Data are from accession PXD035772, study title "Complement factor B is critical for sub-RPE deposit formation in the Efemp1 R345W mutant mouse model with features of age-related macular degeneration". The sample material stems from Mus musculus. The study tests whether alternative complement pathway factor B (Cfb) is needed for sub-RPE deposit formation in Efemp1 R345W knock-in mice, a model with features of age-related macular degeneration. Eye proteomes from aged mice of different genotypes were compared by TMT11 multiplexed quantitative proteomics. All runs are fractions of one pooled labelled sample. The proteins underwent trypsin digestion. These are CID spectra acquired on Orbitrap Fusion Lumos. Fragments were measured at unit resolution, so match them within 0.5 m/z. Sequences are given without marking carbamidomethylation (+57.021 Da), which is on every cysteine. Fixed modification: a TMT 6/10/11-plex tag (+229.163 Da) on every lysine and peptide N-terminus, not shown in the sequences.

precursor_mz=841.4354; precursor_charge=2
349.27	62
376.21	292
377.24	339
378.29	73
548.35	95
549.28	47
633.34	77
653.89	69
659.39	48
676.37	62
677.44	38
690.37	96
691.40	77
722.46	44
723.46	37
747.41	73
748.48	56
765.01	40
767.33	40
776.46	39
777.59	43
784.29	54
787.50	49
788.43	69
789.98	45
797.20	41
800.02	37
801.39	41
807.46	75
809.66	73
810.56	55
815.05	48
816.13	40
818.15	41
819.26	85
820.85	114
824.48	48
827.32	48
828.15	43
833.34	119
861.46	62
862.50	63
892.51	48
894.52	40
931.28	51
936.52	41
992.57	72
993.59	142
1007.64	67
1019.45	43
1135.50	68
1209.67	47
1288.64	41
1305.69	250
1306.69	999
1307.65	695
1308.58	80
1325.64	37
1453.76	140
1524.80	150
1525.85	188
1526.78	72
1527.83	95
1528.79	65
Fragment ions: 376.21: y1 | 548.35: y3 | 676.37: y4 | 747.41: y5 | 861.46: y6 | 992.57: y7 | 1305.69: y10 | 377.24: b1 | 690.37: b4 | 1306.69: b10 | 659.39: y4-NH3 | 349.27: a1 | 833.34: precursor-NH3 2+ | 378.29: b1 M+1 | 1307.65: b10 M+1
Putative peptide: FPSEMNAQGDK
Estimated probability: 99%
Mods: only the fixed ones
Elemental formula: C67[13C]8H118N16[15N]2O23S
Calculated mass: 1680.8547 Da
Explained intensity: 52%
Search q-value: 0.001
From protein: Testin (Tes, P47226)
Measured neutral mass: 1680.856 Da
Order taken from the database: P2-E4, G9-D10